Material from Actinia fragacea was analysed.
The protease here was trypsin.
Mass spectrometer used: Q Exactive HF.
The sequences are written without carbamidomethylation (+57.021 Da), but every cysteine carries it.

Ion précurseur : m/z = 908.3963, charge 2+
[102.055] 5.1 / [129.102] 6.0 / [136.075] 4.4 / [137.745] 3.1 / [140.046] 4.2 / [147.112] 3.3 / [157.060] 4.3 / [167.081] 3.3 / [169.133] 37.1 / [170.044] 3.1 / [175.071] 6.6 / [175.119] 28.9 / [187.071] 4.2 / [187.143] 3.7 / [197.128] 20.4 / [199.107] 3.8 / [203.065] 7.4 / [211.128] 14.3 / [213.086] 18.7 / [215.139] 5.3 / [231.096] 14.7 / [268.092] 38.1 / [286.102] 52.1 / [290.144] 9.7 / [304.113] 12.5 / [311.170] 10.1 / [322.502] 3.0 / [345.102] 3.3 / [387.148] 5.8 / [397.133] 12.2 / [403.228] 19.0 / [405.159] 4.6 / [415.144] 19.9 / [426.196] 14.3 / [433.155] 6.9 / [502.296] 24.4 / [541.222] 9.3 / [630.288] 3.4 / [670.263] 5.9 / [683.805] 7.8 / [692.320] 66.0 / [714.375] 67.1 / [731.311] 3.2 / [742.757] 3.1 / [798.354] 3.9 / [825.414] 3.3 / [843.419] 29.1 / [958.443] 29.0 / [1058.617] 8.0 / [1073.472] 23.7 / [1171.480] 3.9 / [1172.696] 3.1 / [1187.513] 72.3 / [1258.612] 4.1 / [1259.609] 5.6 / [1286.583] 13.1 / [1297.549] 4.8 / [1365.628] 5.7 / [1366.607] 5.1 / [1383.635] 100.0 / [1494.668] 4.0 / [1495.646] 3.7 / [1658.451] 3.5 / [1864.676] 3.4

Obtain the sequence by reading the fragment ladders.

The precursor at m/z 908.3963, charge 2+, has a neutral mass of 1814.778 Da.

Reading from the C-terminal end, the y series starts at water plus a proton (19.018):
y1 175.119: +156.101 = R
y2 290.144: +115.025 = D
y3 403.228: +113.084 = L/I
y4 502.296: +99.068 = V
y6 714.375: +212.079 = a gap that may be D + P (this step gives no order)
y7 843.419: +129.044 = E
y8 958.443: +115.024 = D
y9 1073.472: +115.029 = D
y10 1187.513: +114.041 = N
y11 1286.583: +99.070 = V
y12 1383.635: +97.052 = P
Going from the last y ion to the whole peptide (MH+): 432.15 = an unread stretch

b fragments, read from the N-terminus, starting with one proton (1.007):
b2 203.065: +202.058 = a gap that may be A + M, or D + S (this step gives no order)
b3 304.113: +101.048 = T
b4 433.155: +129.042 = E

Result: [gap 202.058]TEPVNDDE[gap 212.079]VLDR, incomplete where a mass is shown. L = Leu or Ile.

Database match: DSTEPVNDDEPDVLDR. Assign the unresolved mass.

202.058 = DS (calculated 202.059)
212.079 = PD (calculated 212.080)
Total: 1814.781 Da calculated, 1814.778 Da from the precursor.

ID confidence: high
Fragment assignments: 175.119: y1; 290.144: y2; 403.228: y3; 502.296: y4; 714.375: y6; 843.419: y7; 958.443: y8; 1073.472: y9; 1187.513: y10; 1286.583: y11; 1383.635: y12; 692.320: y12^2; 203.065: b2; 304.113: b3; 433.155: b4; 825.414: y7-H2O; 1365.628: y12-H2O; 1366.607: y12-NH3; 683.805: y12-NH3^2; 1494.668: y13-H2O; 1495.646: y13-NH3; 798.354: y14-H2O^2; 286.102: b3-H2O; 415.144: b4-H2O; 175.071: a2; 405.159: a4; 169.133: internal-PV-CO; 197.128: internal-PV; 213.086: internal-PD; 231.096: internal-TE; 311.170: internal-PVN; 345.102: internal-NDD; 426.196: internal-PVND; 541.222: internal-PVNDD; 670.263: internal-PVNDDE; 102.055: E immonium